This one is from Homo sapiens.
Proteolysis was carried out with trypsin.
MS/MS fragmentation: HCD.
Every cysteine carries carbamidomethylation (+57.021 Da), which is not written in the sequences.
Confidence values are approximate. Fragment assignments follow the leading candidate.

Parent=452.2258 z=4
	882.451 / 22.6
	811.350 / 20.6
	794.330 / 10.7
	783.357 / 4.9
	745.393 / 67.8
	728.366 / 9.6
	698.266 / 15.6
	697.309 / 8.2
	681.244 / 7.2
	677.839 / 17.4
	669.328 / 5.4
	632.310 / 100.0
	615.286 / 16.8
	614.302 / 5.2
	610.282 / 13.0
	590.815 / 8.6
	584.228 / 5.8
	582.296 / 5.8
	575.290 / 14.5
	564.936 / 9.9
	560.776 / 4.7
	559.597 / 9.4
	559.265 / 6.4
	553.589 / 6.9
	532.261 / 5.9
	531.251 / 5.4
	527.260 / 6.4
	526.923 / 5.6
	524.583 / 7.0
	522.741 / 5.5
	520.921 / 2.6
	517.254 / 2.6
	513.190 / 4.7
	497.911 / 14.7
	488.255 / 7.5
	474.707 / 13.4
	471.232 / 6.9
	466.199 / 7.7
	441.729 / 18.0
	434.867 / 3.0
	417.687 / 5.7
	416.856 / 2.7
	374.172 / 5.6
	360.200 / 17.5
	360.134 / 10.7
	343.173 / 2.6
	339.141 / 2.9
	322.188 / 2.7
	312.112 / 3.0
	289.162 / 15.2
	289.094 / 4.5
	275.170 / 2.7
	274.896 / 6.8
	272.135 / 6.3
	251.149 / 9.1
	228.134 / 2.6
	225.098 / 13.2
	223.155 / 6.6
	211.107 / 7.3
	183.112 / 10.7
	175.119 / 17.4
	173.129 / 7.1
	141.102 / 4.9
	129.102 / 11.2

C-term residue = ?
R (arginine).

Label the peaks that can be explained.
129.102 = a1 | 175.119 = y1 | 223.155 = int. LH-CO | 225.098 = int. SH | 251.149 = int. LH | 272.135 = y2-NH3 | 289.162 = y2 | 322.188 = int. ALH | 339.141 = int. NSH | 343.173 = y3-NH3 | 360.200 = y3 | 441.729 = y8++ | 471.232 = y4-NH3 | 488.255 = y4 | 522.741 = b9-NH3++ | 531.251 = b9++ | 575.290 = y5 | 582.296 = y11-NH3++ | 590.815 = y11++ | 614.302 = y6-H2O | 615.286 = y6-NH3 | 632.310 = y6 | 728.366 = y7-NH3 | 745.393 = y7 | 783.357 = a7 | 794.330 = b7-NH3 | 811.350 = b7 | 882.451 = y8

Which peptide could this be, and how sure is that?
* (+43.01)-LNSHMNALHLGSQANR - 99%